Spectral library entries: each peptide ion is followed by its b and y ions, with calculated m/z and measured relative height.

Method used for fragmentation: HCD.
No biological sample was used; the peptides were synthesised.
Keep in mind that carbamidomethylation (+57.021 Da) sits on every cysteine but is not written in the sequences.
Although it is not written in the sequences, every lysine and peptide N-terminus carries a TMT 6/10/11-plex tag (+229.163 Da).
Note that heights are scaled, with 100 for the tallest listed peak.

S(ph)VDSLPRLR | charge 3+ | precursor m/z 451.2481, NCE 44
175.119: 62% <y1>
271.182: 45% <y4^2>
288.203: 20% <y2>
327.724: 8% <y5^2>
371.240: 100% <y6^2>
397.169: 13% <b1>
428.754: 8% <y7^2>
444.304: 1% <y3>
478.288: 5% <y8^2>
541.357: 24% <y4>
611.264: 8% <b3>
654.441: 2% <y5>
698.296: 2% <b4>
741.473: 3% <y6>
856.500: 2% <y7>

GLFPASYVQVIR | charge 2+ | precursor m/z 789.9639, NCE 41
175.119: 64% <y1>
287.192: 93% <b1>
288.203: 16% <y2>
387.271: 11% <y3>
400.276: 100% <b2>
515.330: 10% <y4>
547.344: 86% <b3>
614.398: 9% <y5>
644.397: 4% <b4>
715.434: 20% <b5>
777.462: 8% <y6>
802.466: 46% <b6>
864.494: 12% <y7>
935.531: 13% <y8>
965.529: 41% <b7>
1032.584: 89% <y9>
1064.598: 19% <b8>
1179.652: 29% <y10>
1192.656: 13% <b9>
1291.725: 3% <b10>
1292.736: 9% <y11>

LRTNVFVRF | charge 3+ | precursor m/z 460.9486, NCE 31
166.086: 25% <y1>
250.181: 14% <b2^2>
322.187: 11% <y2>
343.254: 14% <b1>
357.727: 13% <b4^2>
407.261: 35% <b5^2>
421.256: 69% <y3>
480.795: 73% <b6^2>
530.329: 47% <b7^2>
568.324: 100% <y4>
667.393: 25% <y5>
781.436: 14% <y6>
882.483: 12% <y7>
960.583: 12% <b6>

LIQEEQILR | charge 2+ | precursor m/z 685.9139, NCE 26
175.119: 100% <y1>
288.203: 10% <y2>
343.254: 96% <b1>
401.287: 6% <y3>
456.338: 56% <b2>
529.346: 54% <y4>
584.397: 31% <b3>
658.388: 54% <y5>
713.440: 57% <b4>
787.431: 18% <y6>
842.482: 54% <b5>
915.489: 49% <y7>
970.541: 56% <b6>
1028.573: 77% <y8>
1083.625: 41% <b7>
1196.709: 42% <b8>

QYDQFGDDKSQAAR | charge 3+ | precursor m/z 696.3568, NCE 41
120.081: 29% <imm F>
175.119: 84% <y1>
246.156: 6% <y2>
317.193: 8% <y3>
358.229: 72% <b1>
445.274: 79% <y6^2>
502.788: 52% <y7^2>
521.292: 30% <b2>
532.284: 16% <y5>
588.812: 12% <y9^2>
636.319: 100% <b3>
662.346: 7% <y10^2>
726.376: 34% <y11^2>
764.378: 50% <b4>
778.393: 7% <b9^2>
821.909: 8% <b10^2>
865.421: 18% <y13^2>
885.939: 7% <b11^2>
889.542: 13% <y6>
921.457: 6% <b12^2>
956.976: 19% <b13^2>
1004.569: 11% <y7>
1083.495: 19% <b7>
1176.617: 7% <y9>
1198.521: 31% <b8>

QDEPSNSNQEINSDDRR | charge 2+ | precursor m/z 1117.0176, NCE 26
175.119: 49% <y1>
331.220: 73% <y2>
358.229: 5% <b1>
446.247: 32% <y3>
473.256: 76% <b2>
561.274: 2% <y4>
602.298: 49% <b3>
762.349: 3% <y6>
786.383: 2% <b5>
816.372: 30% <y14^2>
875.433: 5% <y7>
880.893: 100% <y15^2>
900.426: 6% <b6>
938.407: 8% <y16^2>
987.458: 5% <b7>
1004.476: 4% <y8>
1029.962: 26% <b16^2>
1101.501: 5% <b8>
1229.560: 7% <b9>
1358.602: 11% <b10>
1471.686: 7% <b11>
1585.729: 3% <b12>
1631.737: 14% <y14>
1672.761: 3% <b13>
1760.779: 11% <y15>
1787.788: 20% <b14>
1902.815: 23% <b15>

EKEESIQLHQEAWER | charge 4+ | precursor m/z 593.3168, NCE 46
175.119: 41% <y1>
304.162: 7% <y2>
358.739: 6% <b2^2>
359.213: 7% <b1>
423.260: 19% <b3^2>
478.223: 3% <y7^2>
487.782: 58% <b4^2>
490.241: 9% <y3>
518.296: 5% <b9^3>
531.298: 100% <b5^2>
560.982: 1% <b10^3>
561.278: 23% <y4>
587.840: 31% <b6^2>
651.869: 42% <b7^2>
690.321: 18% <y5>
708.411: 5% <b8^2>
716.471: 1% <b2>
818.379: 22% <y6>
845.513: 2% <b3>
955.438: 9% <y7>
974.556: 4% <b4>
1061.588: 7% <b5>
1068.522: 3% <y8>
1174.672: 3% <b6>
1302.731: 2% <b7>

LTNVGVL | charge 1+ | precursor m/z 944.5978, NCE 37
231.170: 9% <y2>
343.254: 55% <b1>
444.302: 38% <b2>
558.345: 100% <b3>
657.413: 36% <b4>
714.435: 48% <b5>
813.503: 9% <b6>

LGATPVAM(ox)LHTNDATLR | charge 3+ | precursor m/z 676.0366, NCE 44
175.119: 29% <y1>
288.203: 5% <y2>
343.254: 12% <b1>
389.251: 3% <y3>
400.276: 15% <b2>
460.288: 42% <y4>
464.236: 3% <y8^2>
471.313: 43% <b3>
572.361: 100% <b4>
575.315: 5% <y5>
669.413: 1% <b5>
689.358: 16% <y6>
768.482: 26% <b6>
790.405: 38% <y7>
839.519: 23% <b7>
927.464: 20% <y8>
986.554: 3% <b8>
1040.548: 6% <y9>

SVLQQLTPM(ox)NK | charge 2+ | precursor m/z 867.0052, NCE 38
317.202: 73% <b1>
376.276: 31% <y1>
416.271: 100% <b2>
490.319: 33% <y2>
529.355: 93% <b3>
637.354: 2% <y3>
657.413: 76% <b4>
734.407: 47% <y4>
785.472: 100% <b5>
898.556: 65% <b6>
948.539: 7% <y6>
999.604: 71% <b7>
1204.656: 4% <y8>
1317.740: 4% <y9>

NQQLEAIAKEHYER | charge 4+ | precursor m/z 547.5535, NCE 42
175.119: 68% <y1>
302.646: 5% <y4^2>
304.162: 8% <y2>
344.213: 83% <b1>
387.879: 5% <y7^3>
425.573: 3% <y8^3>
449.252: 1% <y9^3>
467.225: 16% <y3>
472.272: 100% <b2>
545.796: 14% <y6^2>
574.330: 2% <b11^3>
581.314: 42% <y7^2>
600.330: 96% <b3>
604.284: 28% <y4>
637.856: 22% <y8^2>
673.375: 45% <y9^2>
713.414: 16% <b4>
733.326: 8% <y5>
737.896: 27% <y10^2>
794.438: 7% <y11^2>
842.457: 10% <b5>
913.494: 4% <b6>
1161.621: 2% <y7>